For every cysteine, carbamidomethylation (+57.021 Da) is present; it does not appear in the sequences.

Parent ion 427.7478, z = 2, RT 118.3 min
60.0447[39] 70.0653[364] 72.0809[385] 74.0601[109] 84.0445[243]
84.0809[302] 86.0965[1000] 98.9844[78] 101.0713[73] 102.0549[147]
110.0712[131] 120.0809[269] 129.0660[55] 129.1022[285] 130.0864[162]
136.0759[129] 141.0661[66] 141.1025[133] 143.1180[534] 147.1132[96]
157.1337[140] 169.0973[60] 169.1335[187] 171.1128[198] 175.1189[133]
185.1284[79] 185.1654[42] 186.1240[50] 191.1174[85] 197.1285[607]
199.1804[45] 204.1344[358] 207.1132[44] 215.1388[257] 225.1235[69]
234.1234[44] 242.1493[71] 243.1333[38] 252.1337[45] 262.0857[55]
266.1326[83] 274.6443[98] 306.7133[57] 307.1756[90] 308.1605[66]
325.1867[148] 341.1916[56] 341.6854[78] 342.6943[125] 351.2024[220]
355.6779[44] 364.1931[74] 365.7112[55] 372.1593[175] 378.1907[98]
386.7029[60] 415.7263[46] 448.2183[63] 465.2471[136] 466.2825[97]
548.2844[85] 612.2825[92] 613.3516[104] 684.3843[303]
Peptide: AVAFYKR, probability 0.75
Measured neutral mass: 853.481 Da
Fragment annotation: 72.0809 (imm(V)), 84.0809 (imm(K-NH3)), 120.0809 (imm(F)), 136.0759 (imm(Y)), 143.1180 (a2), 171.1128 (b2), 175.1189 (y1), 242.1493 (b3), 307.1756 (y4²⁺), 342.6943 (y5²⁺), 466.2825 (y3), 613.3516 (y4), 684.3843 (y5)

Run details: The sample: organism: Helicobacter pylori. The sample was digested using trypsin.